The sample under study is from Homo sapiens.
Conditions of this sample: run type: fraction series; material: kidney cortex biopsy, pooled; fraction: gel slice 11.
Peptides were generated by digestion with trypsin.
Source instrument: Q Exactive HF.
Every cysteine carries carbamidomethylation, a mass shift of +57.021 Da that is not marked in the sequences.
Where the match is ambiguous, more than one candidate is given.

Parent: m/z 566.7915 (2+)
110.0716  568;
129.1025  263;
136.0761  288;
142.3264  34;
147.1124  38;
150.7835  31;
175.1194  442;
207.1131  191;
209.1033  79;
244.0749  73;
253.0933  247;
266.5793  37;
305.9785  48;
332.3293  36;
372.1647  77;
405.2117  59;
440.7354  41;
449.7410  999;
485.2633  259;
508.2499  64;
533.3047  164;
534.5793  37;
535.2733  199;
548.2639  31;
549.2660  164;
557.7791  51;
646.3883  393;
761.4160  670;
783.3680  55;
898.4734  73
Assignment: YAHDLKTER, probability 0.99
Mods: none
Chemical formula: C49H77N15O16
Calculated mass: 1131.5673 Da
Source protein: Formin-binding protein 1-like (FNBP1L, Q5T0N5)
Location: 104-112
Protein's organism: Homo sapiens
Residues the ladder does not order: T7-E8
Explained peaks:
H immonium: 110.07
Y immonium: 136.08
y(1): 175.12
a(2): 207.11
internal-AH: 209.10
internal-HD: 253.09
b(3): 372.16
y(3): 405.21
y(7)-H2O(2+): 440.74
y(7)(2+): 449.74
y(8)(2+): 485.26
y(4): 533.30
y(5): 646.39
y(6): 761.42
y(7): 898.47